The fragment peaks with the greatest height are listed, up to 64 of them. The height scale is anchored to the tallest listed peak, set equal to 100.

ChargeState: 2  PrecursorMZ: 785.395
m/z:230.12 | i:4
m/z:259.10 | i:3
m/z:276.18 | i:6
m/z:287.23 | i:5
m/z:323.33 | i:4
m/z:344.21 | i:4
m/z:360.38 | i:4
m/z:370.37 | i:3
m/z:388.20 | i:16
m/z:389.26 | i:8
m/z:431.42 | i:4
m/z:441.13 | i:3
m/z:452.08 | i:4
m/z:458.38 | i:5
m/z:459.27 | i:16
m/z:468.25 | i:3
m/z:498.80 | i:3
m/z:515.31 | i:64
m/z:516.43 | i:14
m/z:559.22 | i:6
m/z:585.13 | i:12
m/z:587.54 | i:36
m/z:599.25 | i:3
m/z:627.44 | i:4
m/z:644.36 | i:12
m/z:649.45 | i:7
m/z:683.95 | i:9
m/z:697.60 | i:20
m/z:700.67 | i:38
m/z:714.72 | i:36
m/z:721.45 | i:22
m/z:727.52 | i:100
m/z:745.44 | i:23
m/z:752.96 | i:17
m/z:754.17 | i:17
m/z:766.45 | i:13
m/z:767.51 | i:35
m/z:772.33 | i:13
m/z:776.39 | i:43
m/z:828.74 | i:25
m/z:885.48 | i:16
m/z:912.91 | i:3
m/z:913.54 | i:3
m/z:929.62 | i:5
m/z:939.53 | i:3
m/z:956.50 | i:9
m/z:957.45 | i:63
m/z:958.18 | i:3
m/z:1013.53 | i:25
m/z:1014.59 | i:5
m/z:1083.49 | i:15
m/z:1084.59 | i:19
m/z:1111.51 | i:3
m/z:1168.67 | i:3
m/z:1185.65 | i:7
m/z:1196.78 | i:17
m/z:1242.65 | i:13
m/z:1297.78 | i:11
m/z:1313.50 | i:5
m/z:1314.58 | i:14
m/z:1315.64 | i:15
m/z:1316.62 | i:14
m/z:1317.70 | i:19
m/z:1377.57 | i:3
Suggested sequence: [TMT6plex]-GTAGAIQEGS[Phospho]ITR
P(correct): 99%
Not ruled out: -
Explained intensity: 50%
Backbone bonds with an ion: 8 of 12
Protein: Nuclear receptor corepressor 1 (NCOR1, O75376)
Location: 1134-1146
Ions assigned:
m/z:230.12 | i:4 | ion:unassigned
m/z:259.10 | i:3 | ion:unassigned
m/z:276.18 | i:6 | ion:y2
m/z:287.23 | i:5 | ion:b1
m/z:323.33 | i:4 | ion:unassigned
m/z:344.21 | i:4 | ion:unassigned
m/z:360.38 | i:4 | ion:a2
m/z:370.37 | i:3 | ion:b2-18
m/z:388.20 | i:16 | ion:b2
m/z:389.26 | i:8 | ion:unassigned
m/z:431.42 | i:4 | ion:a3
m/z:441.13 | i:3 | ion:unassigned
m/z:452.08 | i:4 | ion:unassigned
m/z:458.38 | i:5 | ion:y4-98
m/z:459.27 | i:16 | ion:b3
m/z:468.25 | i:3 | ion:unassigned
m/z:498.80 | i:3 | ion:unassigned
m/z:515.31 | i:64 | ion:y5-98
m/z:516.43 | i:14 | ion:unassigned
m/z:559.22 | i:6 | ion:unassigned
m/z:585.13 | i:12 | ion:unassigned
m/z:587.54 | i:36 | ion:b5
m/z:599.25 | i:3 | ion:unassigned
m/z:627.44 | i:4 | ion:unassigned
m/z:644.36 | i:12 | ion:y6-98
m/z:649.45 | i:7 | ion:unassigned
m/z:683.95 | i:9 | ion:unassigned
m/z:697.60 | i:20 | ion:unassigned
m/z:700.67 | i:38 | ion:b6
m/z:714.72 | i:36 | ion:unassigned
m/z:721.45 | i:22 | ion:unassigned
m/z:727.52 | i:100 | ion:unassigned
m/z:745.44 | i:23 | ion:unassigned
m/z:752.96 | i:17 | ion:unassigned
m/z:754.17 | i:17 | ion:unassigned
m/z:766.45 | i:13 | ion:unassigned
m/z:767.51 | i:35 | ion:unassigned
m/z:772.33 | i:13 | ion:y7-98
m/z:776.39 | i:43 | ion:p-18^2+
m/z:828.74 | i:25 | ion:b7
m/z:885.48 | i:16 | ion:y8-98
m/z:912.91 | i:3 | ion:unassigned
m/z:913.54 | i:3 | ion:unassigned
m/z:929.62 | i:5 | ion:a8
m/z:939.53 | i:3 | ion:b8-18
m/z:956.50 | i:9 | ion:y9-98
m/z:957.45 | i:63 | ion:b8
m/z:958.18 | i:3 | ion:unassigned
m/z:1013.53 | i:25 | ion:y10-98
m/z:1014.59 | i:5 | ion:unassigned
m/z:1083.49 | i:15 | ion:b10-98
m/z:1084.59 | i:19 | ion:y11-98
m/z:1111.51 | i:3 | ion:y10
m/z:1168.67 | i:3 | ion:unassigned
m/z:1185.65 | i:7 | ion:y12-98
m/z:1196.78 | i:17 | ion:b11-98
m/z:1242.65 | i:13 | ion:unassigned
m/z:1297.78 | i:11 | ion:b12-98
m/z:1313.50 | i:5 | ion:unassigned
m/z:1314.58 | i:14 | ion:unassigned
m/z:1315.64 | i:15 | ion:unassigned
m/z:1316.62 | i:14 | ion:unassigned
m/z:1317.70 | i:19 | ion:unassigned
m/z:1377.57 | i:3 | ion:unassigned

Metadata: Species of origin: Homo sapiens. The digest was prepared with trypsin. For these measurements the instrument was Orbitrap Fusion Lumos. The fragment scans are low resolution (about ±0.5 m/z).